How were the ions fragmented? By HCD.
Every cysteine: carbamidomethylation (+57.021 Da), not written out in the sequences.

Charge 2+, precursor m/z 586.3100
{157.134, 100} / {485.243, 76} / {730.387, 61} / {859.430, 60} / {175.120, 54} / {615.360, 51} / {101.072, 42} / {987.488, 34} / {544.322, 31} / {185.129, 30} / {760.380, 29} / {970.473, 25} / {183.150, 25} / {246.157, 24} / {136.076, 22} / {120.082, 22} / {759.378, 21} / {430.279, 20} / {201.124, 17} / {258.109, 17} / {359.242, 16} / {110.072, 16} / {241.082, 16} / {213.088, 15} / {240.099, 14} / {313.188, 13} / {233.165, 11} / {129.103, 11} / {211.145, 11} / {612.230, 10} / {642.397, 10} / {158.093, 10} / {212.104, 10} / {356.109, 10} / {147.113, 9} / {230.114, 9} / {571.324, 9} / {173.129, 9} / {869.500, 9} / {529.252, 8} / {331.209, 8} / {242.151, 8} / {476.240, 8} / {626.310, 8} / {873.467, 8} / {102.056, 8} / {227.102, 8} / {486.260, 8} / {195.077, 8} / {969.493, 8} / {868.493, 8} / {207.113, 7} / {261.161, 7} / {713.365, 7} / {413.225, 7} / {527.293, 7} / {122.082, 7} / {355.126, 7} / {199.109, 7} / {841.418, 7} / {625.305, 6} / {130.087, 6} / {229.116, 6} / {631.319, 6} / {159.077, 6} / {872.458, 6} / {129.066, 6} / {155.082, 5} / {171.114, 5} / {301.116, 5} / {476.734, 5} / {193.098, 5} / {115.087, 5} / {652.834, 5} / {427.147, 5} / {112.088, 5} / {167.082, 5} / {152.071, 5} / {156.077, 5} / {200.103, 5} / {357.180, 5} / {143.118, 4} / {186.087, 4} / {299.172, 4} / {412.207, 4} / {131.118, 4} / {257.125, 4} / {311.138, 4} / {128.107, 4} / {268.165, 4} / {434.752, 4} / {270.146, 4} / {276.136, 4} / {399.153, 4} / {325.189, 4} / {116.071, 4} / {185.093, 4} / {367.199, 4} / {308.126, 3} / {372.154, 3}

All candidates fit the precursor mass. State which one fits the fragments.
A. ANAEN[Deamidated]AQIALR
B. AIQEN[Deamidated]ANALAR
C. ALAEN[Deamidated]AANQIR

B, i.e. AIQEN[Deamidated]ANALAR.

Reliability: 0.99
Annotated peaks: 101.072 [Imm-Q], 102.056 [Imm-E], 112.088 [Imm-R-NH3], 157.134 [a2], 158.093 [y1-NH3], 175.120 [y1], 185.129 [b2], 186.087 [int. AN], 230.114 [int. QE-CO], 240.099 [int. QE-H2O], 242.151 [int. IQ], 246.157 [y2], 257.125 [int. ANA], 258.109 [int. QE], 299.172 [int. NAL], 301.116 [int. N[Deamidated]AN], 313.188 [b3], 357.180 [y7-NH3^2], 359.242 [y3], 372.154 [int. N[Deamidated]ANA], 430.279 [y4], 485.243 [y9-H2O^2], 527.293 [y5-NH3], 544.322 [y5], 615.360 [y6], 713.365 [y7-NH3], 730.387 [y7], 841.418 [y8-H2O], 859.430 [y8], 987.488 [y9]